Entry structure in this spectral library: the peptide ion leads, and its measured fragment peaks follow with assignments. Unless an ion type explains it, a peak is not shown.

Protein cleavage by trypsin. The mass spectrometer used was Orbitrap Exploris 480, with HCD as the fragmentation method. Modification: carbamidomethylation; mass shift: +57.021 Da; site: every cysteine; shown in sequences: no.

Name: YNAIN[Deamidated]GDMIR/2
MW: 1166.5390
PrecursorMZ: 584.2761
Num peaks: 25
136.076 999 Y immonium
157.134 73 int AI-CO
158.093 72 y1-NH3
175.119 155 y1
185.129 22 int AI
186.088 61 int NA
250.119 90 a2
261.087 166 b2-NH3
271.177 31 y2-NH3
278.114 566 b2
288.084 36 int N[Deamidated]GD
288.204 24 y2
332.126 32 b3-NH3
349.151 264 b3
419.124 27 int N[Deamidated]GDM
419.243 203 y3
534.270 19 y4
591.292 481 y5
688.313 28 y6-H2O
689.295 34 y6-NH3
706.319 762 y6
819.404 359 y7
890.440 519 y8
987.447 48 y9-NH3
1004.481 128 y9
Confidence: near certain, 99%

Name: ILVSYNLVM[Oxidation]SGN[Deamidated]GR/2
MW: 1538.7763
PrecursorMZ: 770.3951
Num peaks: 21
136.076 328 Y immonium
175.119 370 y1
199.180 813 a2
227.175 999 b2
232.140 320 y2
326.244 95 b3
491.220 167 y5
574.258 164 y6-CH4SO
638.256 304 y6
673.330 210 y7-CH4SO
737.324 347 y7
786.415 125 y8-CH4SO
850.410 174 y8
900.453 269 y9-CH4SO
964.450 356 y9
1063.516 201 y10-CH4SO
1127.515 206 y10
1150.550 598 y11-CH4SO
1214.547 572 y11
1249.619 324 y12-CH4SO
1313.612 328 y12
Confidence: very likely, 95%